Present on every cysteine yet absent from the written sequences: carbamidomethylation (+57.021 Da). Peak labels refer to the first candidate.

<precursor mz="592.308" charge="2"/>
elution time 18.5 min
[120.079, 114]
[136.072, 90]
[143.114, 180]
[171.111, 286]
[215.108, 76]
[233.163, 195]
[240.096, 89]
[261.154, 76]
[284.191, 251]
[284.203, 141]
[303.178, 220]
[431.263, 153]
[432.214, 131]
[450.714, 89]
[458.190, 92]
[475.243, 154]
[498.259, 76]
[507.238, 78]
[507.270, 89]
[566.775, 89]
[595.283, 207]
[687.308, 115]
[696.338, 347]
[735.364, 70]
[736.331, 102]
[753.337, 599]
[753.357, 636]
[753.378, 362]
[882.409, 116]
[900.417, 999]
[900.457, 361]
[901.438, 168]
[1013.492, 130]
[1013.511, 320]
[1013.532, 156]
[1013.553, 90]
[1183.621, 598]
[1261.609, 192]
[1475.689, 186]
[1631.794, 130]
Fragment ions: 303.178 = y2+ +QR; 432.214 = y3+ +E; 595.283 = y4+ +Y; 696.338 = y5+ +T; 753.357 = y6+ +G; 900.417 = y7+ +F; 450.714 = y7++; 1013.511 = y8+ +I; 171.111 = b2+ +AV; 431.263 = b4+ +IF; 736.331 = y6-NH3+; 882.409 = y7-H2O+; 498.259 = y8-H2O++; 120.079 = F immonium
Candidate sequences:
  AVIFGTYEQR, very strong
Mods: none
Elemental formula: C54H82N14O16
Calculated mass: 1182.6033 Da
Matched intensity: 44%
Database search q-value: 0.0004
Observed mass: 1182.601 Da

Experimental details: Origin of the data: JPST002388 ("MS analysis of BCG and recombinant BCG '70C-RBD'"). Experimental condition: organism: Mycobacterium bovis BCG; medium: Sauton medium; extract: SDS-PAGE gel band, in-gel trypsin digest. Cleaved with trypsin. MS instrument: TripleTOF 5600.